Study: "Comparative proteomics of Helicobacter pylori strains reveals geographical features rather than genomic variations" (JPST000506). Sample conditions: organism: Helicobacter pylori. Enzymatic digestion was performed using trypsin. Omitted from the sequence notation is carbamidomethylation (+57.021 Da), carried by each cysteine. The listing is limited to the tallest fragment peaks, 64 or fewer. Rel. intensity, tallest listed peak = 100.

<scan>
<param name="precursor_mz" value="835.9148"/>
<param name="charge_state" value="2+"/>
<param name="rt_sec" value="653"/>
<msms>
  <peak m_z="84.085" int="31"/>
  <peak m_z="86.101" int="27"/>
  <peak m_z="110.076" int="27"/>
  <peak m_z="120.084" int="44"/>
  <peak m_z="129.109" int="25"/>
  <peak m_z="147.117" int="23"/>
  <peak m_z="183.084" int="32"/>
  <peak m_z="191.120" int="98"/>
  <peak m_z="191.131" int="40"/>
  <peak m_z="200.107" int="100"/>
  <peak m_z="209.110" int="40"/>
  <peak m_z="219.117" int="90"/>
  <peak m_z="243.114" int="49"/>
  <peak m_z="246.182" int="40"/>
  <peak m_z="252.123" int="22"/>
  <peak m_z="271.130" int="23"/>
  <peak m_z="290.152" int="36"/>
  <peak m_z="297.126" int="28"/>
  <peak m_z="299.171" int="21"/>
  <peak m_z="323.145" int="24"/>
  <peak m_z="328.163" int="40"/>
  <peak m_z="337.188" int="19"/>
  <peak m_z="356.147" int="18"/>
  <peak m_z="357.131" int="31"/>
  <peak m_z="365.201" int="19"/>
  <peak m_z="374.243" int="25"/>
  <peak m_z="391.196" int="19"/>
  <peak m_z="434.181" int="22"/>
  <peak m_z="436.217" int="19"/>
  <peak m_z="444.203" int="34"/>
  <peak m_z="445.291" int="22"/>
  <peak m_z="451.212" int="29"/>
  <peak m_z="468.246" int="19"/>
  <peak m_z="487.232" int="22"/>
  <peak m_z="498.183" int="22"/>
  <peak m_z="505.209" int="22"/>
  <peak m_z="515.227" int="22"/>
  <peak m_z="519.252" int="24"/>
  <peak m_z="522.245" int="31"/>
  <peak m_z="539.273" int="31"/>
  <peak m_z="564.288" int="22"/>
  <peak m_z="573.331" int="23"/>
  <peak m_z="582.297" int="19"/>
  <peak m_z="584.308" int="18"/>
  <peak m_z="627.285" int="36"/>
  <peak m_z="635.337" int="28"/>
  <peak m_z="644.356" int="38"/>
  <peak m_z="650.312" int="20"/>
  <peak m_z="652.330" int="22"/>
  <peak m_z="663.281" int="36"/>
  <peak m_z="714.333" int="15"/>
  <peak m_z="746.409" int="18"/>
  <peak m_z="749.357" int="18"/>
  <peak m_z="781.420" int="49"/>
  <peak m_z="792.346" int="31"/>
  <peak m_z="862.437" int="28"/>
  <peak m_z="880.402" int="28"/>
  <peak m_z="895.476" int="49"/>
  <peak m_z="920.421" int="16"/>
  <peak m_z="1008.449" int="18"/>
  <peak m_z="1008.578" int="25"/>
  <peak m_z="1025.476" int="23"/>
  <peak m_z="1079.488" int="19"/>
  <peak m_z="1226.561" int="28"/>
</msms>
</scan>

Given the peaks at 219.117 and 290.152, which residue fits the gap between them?
The two peaks differ by 71.035; this matches alanine (A), residue mass 71.037.

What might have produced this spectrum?
* AFAQNMLNHAQVQAK (98%)

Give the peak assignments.
y1 = 147.117, a2 = 191.120, b2 = 219.117, b3 = 290.152, int AQV = 299.171, int NHA = 323.145, y4 = 445.291, int NHAQ = 451.212, int QNML = 487.232, b5-NH3 = 515.227, y5 = 573.331, y6 = 644.356, b6 = 663.281, y7 = 781.420, y8 = 895.476, y9 = 1008.578, b11 = 1226.561

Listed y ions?
y1, y4, y5, y6, y7, y8 and y9.

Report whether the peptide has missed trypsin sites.
It has none.

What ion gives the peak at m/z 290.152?
The peak at m/z 290.152 belongs to b3, i.e. the first 3 residues (AFA), charge 1+.